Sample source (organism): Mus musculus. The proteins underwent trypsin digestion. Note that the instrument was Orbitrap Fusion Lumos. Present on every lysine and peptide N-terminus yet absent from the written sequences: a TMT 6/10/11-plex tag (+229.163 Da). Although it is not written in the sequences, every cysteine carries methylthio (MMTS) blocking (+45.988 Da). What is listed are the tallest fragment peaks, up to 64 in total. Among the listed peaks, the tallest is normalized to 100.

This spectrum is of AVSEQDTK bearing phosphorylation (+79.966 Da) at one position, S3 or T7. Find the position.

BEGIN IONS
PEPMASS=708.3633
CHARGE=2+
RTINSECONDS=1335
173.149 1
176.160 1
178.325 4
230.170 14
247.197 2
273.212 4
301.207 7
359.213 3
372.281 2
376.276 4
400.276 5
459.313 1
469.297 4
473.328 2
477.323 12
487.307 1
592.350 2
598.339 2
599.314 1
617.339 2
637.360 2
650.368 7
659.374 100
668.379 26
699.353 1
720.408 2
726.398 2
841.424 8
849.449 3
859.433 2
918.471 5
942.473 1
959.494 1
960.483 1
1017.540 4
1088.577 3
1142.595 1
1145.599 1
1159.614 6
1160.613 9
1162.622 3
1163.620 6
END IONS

The site is S3: AVS[+79.9663]EQDTK. What is seen for y2+ at 477.323, y4+ at 720.408 and y5+ at 849.449 fits S3 and does not fit T7.

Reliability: almost certain
Fragment annotation: 230.170 is whole tag | 273.212 is a1+ | 301.207 is b1+ | 372.281 is a2+ | 376.276 is y1+ | 400.276 is b2+ | 459.313 is y2-H2O+ | 469.297 is b3-H3PO4+ | 477.323 is y2+ | 592.350 is y3+ | 598.339 is b4-H3PO4+ | 659.374 is precursor-H3PO4++ | 699.353 is precursor-H2O++ | 720.408 is y4+ | 726.398 is b5-H3PO4+ | 841.424 is b6-H3PO4+ | 849.449 is y5+ | 918.471 is y6-H3PO4+ | 942.473 is b7-H3PO4+ | 1017.540 is y7-H3PO4+